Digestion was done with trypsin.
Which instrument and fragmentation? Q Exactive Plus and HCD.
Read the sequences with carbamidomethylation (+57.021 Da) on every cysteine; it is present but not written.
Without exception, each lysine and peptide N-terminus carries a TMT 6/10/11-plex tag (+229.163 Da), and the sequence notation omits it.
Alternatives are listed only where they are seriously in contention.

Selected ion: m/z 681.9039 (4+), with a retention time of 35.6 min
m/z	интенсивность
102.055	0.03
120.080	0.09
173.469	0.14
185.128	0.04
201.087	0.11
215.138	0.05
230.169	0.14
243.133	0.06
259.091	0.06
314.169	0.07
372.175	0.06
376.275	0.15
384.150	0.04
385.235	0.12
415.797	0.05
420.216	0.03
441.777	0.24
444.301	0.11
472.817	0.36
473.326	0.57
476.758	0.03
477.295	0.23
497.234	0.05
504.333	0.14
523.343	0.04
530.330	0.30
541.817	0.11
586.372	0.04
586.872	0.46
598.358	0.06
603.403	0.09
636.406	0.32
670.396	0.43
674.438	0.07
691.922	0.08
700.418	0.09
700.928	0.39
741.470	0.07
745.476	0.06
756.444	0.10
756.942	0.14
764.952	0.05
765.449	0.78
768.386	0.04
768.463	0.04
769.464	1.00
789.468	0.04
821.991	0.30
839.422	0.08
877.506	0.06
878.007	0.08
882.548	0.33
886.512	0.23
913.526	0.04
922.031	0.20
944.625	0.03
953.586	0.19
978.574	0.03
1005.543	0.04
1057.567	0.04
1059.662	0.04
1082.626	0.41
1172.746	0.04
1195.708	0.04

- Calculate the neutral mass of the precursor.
  2723.586 Da, found by subtracting 1.00728 from the m/z and multiplying the difference by 4.

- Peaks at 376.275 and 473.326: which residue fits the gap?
  It works out to 97.051, which fits proline (P) (residue mass 97.053).

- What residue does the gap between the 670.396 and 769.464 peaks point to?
  Subtraction gives 99.068, which matches the residue mass of valine (V) (99.068).

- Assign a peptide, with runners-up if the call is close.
  1. LTPEVLAEIEEVLDNKPK - 99%

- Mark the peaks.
  376.275 -> y1, 473.326 -> y2, 415.797 -> y3^2, 944.625 -> y4, 472.817 -> y4^2, 1059.662 -> y5, 530.330 -> y5^2, 1172.746 -> y6, 586.872 -> y6^2, 636.406 -> y7^2, 700.928 -> y8^2, 765.449 -> y9^2, 821.991 -> y10^2, 886.512 -> y11^2, 922.031 -> y12^2, 978.574 -> y13^2, 444.301 -> b2, 670.396 -> b4, 769.464 -> b5, 882.548 -> b6, 953.586 -> b7, 1082.626 -> b8, 1195.708 -> b9, 691.922 -> y8-H2O^2, 756.444 -> y9-H2O^2, 756.942 -> y9-NH3^2, 877.506 -> y11-H2O^2, 878.007 -> y11-NH3^2, 913.526 -> y12-NH3^2, 523.343 -> b3-H2O, 741.470 -> a5, 185.128 -> LA internal, 201.087 -> AE internal, 215.138 -> EI-CO internal, 243.133 -> EI internal, 259.091 -> EE internal, 314.169 -> LAE internal, 372.175 -> EIE internal, 700.418 -> LDNK internal, 102.055 -> immonium E, 230.169 -> whole tag

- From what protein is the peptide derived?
  NADP-dependent oxidoreductase domain-containing protein (CTHT_0073980, G0SI00, Chaetomium thermophilum), residues 327 to 344.

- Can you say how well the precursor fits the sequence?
  The error is -2.4 ppm relative to the theoretical m/z of 681.9055.

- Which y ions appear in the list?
  y1, y2, y3, y4, y5, y6, y7, y8, y9, y10, y11, y12 and y13.